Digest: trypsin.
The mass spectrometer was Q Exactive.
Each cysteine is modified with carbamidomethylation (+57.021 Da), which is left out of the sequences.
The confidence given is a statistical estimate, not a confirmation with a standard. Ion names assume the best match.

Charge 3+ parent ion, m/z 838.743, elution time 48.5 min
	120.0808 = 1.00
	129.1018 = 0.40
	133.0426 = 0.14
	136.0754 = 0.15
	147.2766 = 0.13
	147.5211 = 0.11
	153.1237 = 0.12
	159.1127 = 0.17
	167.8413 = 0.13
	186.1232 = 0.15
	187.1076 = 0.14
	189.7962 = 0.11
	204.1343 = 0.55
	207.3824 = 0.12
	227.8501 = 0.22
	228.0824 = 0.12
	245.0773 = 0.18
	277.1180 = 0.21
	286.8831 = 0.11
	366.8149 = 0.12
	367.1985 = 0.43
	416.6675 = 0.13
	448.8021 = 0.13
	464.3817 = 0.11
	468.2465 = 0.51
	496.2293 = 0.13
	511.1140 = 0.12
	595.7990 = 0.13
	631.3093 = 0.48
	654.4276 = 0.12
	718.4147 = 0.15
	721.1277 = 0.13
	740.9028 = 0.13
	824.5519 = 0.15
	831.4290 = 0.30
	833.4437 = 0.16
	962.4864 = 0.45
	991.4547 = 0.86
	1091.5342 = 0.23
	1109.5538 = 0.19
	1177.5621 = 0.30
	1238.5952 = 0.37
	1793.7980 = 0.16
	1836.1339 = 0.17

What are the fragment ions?
204.1343 = y2 | 367.1985 = y3 | 468.2465 = y4 | 631.3093 = y5 | 831.4290 = y7 | 991.4547 = y8 | 496.2293 = y8 2+ | 1177.5621 = y10 | 718.4147 = b6 | 833.4437 = b7 | 962.4864 = b8 | 1109.5538 = b9 | 1238.5952 = b10 | 129.1018 = y1-H2O | 186.1232 = y2-H2O | 187.1076 = y2-NH3 | 1091.5342 = b9-H2O | 245.0773 = internal ED | 277.1180 = internal EF | 120.0808 = F immonium | 133.0426 = C(cam) immonium | 136.0754 = Y immonium

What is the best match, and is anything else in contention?
KISFLEDEFEVSVCSLYTYGK
Probability correct: 99%

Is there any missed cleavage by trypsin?
1 missed, following K1.